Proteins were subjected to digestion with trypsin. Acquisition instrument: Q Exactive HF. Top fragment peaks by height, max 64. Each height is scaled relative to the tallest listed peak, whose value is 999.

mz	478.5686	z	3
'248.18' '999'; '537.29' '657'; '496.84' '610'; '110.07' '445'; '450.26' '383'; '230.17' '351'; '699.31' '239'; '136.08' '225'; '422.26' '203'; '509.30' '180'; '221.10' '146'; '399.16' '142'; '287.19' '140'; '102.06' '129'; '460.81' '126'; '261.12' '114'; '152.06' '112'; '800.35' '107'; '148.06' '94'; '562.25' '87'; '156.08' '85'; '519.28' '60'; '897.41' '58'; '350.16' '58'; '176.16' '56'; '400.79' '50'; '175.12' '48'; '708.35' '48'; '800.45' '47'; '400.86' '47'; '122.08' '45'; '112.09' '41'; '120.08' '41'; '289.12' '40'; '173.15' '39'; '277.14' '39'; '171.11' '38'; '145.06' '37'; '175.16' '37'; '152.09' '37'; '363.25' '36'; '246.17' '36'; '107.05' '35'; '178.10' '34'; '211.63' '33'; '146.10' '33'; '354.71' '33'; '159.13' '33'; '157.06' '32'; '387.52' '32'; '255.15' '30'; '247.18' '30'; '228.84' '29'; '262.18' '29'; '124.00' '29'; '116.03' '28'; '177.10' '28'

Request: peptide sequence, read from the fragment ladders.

The precursor at m/z 478.5686, charge 3+, has a neutral mass of 1432.684 Da.

y series, reading in from the C-terminus, initial value water plus a proton (19.018):
y1 148.06: +129.04 = E
y? 562.25: +414.19 = a gap that this step does not resolve
y? 699.31: +137.06 = H
y? 800.35: +101.04 = T
y? 897.41: +97.06 = P
From the last y ion to the whole peptide (MH+): 536.28 = a mass that would fit C(+57.02) + F, after taking off the terminal +229.16

b ladder (N-terminus first), start = proton (1.007):
b1 287.19: +286.18 = G with the terminal +229.16
b2 450.26: +163.07 = Y
b3 537.29: +87.03 = S

Putting the steps together: (+229.16)-GYSPTH{414.19}E. This is not a full sequence.

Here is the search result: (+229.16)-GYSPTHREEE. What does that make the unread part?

414.19 Da is REE, whose residues add up to 414.186.
Total: 1432.679 Da calculated, 1432.684 Da from the precursor.

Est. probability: 99%
Peak assignments: 102.06 [Imm-E], 110.07 [Imm-H], 112.09 [Imm-R-NH3], 136.08 [Imm-Y], 148.06 [y1], 230.17 [tag ion], 287.19 [b1], 350.16 [y5^2+], 422.26 [a2], 450.26 [b2], 509.30 [a3], 519.28 [b3-H2O], 537.29 [b3], 562.25 [y4], 699.31 [y5], 800.35 [y6], 897.41 [y7]